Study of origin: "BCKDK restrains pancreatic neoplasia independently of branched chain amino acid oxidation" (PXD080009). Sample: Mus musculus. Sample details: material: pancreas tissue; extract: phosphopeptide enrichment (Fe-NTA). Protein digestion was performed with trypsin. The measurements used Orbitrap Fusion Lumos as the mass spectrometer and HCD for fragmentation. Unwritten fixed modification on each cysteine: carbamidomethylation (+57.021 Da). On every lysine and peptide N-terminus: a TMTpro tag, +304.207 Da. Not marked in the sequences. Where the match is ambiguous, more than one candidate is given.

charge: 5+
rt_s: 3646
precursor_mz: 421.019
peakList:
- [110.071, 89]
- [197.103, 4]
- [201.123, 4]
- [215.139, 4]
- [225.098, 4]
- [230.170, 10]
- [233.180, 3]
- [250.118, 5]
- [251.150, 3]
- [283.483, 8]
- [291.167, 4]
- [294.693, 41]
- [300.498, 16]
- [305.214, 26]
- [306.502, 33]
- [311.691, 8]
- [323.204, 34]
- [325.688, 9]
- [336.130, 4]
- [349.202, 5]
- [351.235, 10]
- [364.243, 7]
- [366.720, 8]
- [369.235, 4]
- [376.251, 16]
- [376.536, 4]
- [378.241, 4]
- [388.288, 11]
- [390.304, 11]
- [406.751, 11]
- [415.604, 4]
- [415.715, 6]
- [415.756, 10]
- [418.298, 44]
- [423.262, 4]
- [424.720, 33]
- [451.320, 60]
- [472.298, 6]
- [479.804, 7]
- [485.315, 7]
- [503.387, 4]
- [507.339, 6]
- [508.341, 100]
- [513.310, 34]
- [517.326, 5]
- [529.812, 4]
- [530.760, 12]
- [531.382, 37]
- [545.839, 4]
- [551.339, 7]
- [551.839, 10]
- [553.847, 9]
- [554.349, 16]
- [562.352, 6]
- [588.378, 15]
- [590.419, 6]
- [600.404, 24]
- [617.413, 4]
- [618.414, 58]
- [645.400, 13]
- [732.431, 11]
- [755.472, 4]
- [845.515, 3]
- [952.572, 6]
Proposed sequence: AHHES(+79.97)PDLELHK
Probability: 0.99
Competing matches: none
Mods: phosphorylation on S5
Formula: C77[13C]14H144N21[15N]4O29P
Monoisotopic mass: 2100.0650 Da
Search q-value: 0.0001
Protein match: BUD13 homolog (Bud13, Q8R149)
Residues the ladder does not order: E4-P6
Peak identities: 451.320 is y1, 588.378 is y2, 294.693 is y2++, 351.235 is y3++, 415.756 is y4++, 472.298 is y5++, 529.812 is y6++, 376.251 is b1, 513.310 is b2, 325.688 is b3++, 406.751 is y4-H2O++, 424.720 is b5-H3PO4++, 530.760 is b7-H3PO4++, 485.315 is a2, 110.071 is imm(H), 305.214 is whole tag